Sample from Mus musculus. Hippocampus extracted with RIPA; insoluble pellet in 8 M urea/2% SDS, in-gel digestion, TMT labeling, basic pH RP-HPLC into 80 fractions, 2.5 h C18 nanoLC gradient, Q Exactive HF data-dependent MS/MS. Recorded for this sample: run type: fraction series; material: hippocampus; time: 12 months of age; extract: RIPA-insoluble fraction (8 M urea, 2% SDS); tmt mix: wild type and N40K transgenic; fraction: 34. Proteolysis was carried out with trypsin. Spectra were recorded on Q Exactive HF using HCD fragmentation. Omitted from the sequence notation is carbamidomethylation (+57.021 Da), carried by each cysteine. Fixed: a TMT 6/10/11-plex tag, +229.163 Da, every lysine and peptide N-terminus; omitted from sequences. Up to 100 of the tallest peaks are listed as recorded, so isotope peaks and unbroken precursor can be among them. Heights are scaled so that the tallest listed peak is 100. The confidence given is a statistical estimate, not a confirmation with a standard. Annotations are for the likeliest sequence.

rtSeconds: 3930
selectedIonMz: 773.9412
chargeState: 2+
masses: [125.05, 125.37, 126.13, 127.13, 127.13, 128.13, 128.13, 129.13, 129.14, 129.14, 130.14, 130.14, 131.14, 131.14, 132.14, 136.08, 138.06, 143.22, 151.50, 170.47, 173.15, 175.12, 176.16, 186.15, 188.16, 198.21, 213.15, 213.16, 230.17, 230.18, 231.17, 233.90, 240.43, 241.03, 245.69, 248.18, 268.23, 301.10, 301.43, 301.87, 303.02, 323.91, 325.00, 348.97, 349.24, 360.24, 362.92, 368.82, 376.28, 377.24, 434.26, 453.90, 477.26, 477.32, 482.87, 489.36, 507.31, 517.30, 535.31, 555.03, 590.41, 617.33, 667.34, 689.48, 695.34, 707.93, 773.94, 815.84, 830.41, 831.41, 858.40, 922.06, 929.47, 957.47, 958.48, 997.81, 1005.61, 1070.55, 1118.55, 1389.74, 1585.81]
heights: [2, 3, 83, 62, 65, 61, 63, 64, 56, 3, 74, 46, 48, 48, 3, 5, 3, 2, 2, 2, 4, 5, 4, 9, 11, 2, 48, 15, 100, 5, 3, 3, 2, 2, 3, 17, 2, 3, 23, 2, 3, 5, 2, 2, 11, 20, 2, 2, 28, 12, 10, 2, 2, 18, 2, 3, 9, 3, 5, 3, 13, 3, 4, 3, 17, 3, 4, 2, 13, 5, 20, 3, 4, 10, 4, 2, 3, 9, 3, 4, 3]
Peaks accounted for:
- 376.28: y1 +K
- 477.32: y2 +T
- 590.41: y3 +L
- 689.48: y4 +V
- 377.24: b1 +F
- 434.26: b2 +G
- 535.31: b3 +T
- 695.34: b4 +C
- 858.40: b5 +Y
- 957.47: b6 +V
- 1070.55: b7 +L
- 517.30: b3-H2O
- 349.24: a1
- 507.31: a3
- 667.34: a4
- 830.41: a5
- 929.47: a6
- 773.94: precursor++
- 136.08: immonium Y
- 230.17: cleaved tag
- 126.13: reporter
- 127.13: reporter
- 127.13: reporter
- 128.13: reporter
- 128.13: reporter
- 129.13: reporter
- 129.14: reporter
- 129.14: reporter
- 130.14: reporter
- 130.14: reporter
- 131.14: reporter
- 131.14: reporter
- 132.14: reporter isotope
- 231.17: cleaved tag isotope
- 831.41: a5 isotope
- 958.48: b6 isotope
Call: FGTCYVLTK [firm]
PTMs: only the fixed ones
Chemical formula: C66[13C]8H117N13[15N]2O18S
Precursor mass error: +3.1 ppm
Share of listed intensity explained: 80%
Bond coverage: 8 of 8
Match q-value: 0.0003
Precursor neutral mass: 1545.868 Da